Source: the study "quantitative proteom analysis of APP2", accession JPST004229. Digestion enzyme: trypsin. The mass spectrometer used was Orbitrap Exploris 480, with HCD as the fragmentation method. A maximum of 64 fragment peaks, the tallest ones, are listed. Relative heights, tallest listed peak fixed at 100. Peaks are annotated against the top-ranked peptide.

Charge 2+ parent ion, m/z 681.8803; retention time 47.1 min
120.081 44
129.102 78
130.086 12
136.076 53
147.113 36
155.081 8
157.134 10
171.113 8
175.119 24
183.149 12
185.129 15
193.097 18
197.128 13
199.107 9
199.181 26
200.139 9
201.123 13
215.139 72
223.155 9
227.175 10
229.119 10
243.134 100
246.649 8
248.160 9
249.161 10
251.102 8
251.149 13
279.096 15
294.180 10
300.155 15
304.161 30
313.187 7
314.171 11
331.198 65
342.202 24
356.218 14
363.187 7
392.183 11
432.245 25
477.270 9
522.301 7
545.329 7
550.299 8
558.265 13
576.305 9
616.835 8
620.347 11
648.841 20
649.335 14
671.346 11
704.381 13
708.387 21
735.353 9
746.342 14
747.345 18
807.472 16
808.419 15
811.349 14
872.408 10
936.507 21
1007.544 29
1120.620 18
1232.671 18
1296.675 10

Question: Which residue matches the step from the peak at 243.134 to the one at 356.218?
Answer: The distance between the peaks is 113.084, which fits the residue mass of leucine or isoleucine (L/I), 113.084.

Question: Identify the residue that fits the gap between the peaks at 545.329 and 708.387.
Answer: Gap: 163.058 | Match: tyrosine (Y) | Residue mass: 163.063

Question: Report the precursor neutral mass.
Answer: Neutral mass: 1361.746 Da; formula: (m/z − 1.00728) × 2.

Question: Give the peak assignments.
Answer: 147.113 y1 +K, 331.198 y3 +PS, 432.245 y4 +T, 545.329 y5 +L, 708.387 y6 +Y, 936.507 y8 +EV, 1007.544 y9 +A, 1120.620 y10 +L, 243.134 b2 +LE, 356.218 b3 +L, 129.102 y1-H2O, 130.086 y1-NH3, 313.187 y3-H2O, 314.171 y3-NH3, 215.139 a2, 157.134 internal LA-CO, 171.113 internal TP-CO, 185.129 internal LA, 199.107 internal TP, 201.123 internal EV-CO, 229.119 internal EV, 300.155 internal AEV, 392.183 internal EVY, 477.270 internal VYLT, 136.076 immonium Y

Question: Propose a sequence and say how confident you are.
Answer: LELAEVYLTPSK
Confidence: confident

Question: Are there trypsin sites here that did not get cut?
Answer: No missed cleavages.

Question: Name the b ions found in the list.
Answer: b2 and b3.